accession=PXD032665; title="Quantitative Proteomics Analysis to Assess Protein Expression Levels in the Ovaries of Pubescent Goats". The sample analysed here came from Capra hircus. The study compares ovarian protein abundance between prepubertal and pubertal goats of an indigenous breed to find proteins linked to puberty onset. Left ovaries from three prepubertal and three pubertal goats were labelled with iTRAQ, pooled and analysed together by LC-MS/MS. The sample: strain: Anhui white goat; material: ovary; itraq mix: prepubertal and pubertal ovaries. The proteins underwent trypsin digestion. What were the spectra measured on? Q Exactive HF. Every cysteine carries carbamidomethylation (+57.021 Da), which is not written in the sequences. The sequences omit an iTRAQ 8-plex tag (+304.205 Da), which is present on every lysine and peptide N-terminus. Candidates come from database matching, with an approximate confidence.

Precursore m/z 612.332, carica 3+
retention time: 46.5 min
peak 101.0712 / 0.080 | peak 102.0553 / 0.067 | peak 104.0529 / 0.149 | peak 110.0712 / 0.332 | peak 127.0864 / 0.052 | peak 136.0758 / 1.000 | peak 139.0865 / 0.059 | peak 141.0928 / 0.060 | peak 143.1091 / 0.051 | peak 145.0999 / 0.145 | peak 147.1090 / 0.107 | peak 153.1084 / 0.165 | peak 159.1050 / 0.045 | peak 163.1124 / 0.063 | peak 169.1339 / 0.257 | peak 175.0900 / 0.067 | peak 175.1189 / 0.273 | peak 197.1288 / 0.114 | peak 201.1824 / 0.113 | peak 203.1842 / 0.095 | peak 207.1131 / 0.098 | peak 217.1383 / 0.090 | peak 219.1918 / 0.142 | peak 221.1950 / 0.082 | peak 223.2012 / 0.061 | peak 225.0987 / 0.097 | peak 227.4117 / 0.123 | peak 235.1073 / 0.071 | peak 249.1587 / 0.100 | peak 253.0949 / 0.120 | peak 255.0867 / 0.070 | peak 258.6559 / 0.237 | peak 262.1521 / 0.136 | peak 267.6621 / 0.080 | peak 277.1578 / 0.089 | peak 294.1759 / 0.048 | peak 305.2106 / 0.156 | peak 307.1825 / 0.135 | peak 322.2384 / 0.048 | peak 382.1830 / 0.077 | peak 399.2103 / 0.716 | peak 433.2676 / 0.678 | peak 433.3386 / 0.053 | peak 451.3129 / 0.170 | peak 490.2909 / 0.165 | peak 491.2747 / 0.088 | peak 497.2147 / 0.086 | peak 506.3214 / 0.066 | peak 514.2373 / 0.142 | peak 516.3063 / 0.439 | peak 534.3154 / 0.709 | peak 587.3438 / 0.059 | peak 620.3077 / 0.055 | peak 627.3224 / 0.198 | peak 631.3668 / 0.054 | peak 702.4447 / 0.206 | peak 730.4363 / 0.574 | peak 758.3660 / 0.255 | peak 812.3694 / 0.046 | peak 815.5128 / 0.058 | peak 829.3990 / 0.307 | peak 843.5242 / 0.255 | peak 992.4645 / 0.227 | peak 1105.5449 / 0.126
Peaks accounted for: [(175.1189, "y1"), (262.1521, "y2"), (399.2103, "y3"), (514.2373, "y4"), (627.3224, "y5"), (758.3660, "y6"), (829.3990, "y7"), (992.4645, "y8"), (1105.5449, "y9"), (433.2676, "b1"), (534.3154, "b2"), (631.3668, "b3"), (730.4363, "b4"), (843.5242, "b5"), (382.1830, "y3-NH3"), (497.2147, "y4-NH3"), (812.3694, "y7-NH3"), (516.3063, "b2-H2O"), (506.3214, "a2"), (702.4447, "a4"), (169.1339, "int(PV-CO)"), (197.1288, "int(PV)"), (207.1131, "int(YA-CO)"), (225.0987, "int(HS)"), (235.1073, "int(YA)"), (253.0949, "int(DH)"), (101.0712, "imm Q"), (104.0529, "imm M"), (110.0712, "imm H"), (136.0758, "imm Y"), (305.2106, "tag ion")]
ID: QTPVLYAMLDHSR
Est. probability: 99%
Modified residues: only the fixed ones
Elemental formula: C74[13C]7H131N22[15N]O23S
Matched intensity: 73%
Backbone bonds with an ion: 12 of 12
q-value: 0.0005
Order not shown by the fragments: none